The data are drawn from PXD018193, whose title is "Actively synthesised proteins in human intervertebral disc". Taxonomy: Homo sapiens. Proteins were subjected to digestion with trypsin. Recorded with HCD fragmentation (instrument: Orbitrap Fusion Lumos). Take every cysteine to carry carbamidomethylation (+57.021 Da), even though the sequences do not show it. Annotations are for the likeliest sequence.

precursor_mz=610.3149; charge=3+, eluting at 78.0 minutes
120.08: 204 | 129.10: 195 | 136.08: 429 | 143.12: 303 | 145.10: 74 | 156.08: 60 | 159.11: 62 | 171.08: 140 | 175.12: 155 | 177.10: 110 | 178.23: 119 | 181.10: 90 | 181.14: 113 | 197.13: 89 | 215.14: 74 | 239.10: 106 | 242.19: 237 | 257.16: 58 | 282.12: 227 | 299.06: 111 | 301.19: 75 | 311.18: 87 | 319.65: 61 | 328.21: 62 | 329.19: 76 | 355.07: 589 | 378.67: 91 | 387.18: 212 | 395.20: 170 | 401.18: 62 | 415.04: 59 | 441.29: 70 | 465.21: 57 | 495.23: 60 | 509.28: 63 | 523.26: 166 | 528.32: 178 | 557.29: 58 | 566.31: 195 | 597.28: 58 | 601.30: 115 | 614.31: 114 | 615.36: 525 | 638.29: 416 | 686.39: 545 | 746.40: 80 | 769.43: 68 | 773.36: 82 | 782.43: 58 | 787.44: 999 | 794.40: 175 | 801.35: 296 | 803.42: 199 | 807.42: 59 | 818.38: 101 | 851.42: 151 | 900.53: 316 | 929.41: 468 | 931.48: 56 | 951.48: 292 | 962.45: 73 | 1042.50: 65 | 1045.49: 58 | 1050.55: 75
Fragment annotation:
181.14	y1+
328.21	y2+
441.29	y3+
528.32	y4+
615.36	y5+
686.39	y6+
787.44	y7+
900.53	y8+
282.12	b3+
395.20	b4+
523.26	b5+
638.29	b6+
319.65	b6++
801.35	b7+
401.18	b7++
929.41	b8+
465.21	b8++
1042.50	b9+
311.18	y2-NH3+
769.43	y7-H2O+
773.36	a7+
197.13	int IT-H2O
215.14	int IT
120.08	imm. F
136.08	imm. Y
Peptide call: SGHIQDYQITASSIFR(+6.02), very high
Mods: a heavy SILAC label on R16 | Bonds covered: 13 of 15 | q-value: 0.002 | Source protein: EGF-like repeat and discoidin I-like domain-containing protein 3 (EDIL3, O43854) | Position in protein: 327-342 | Order not shown by the fragments: S1-H3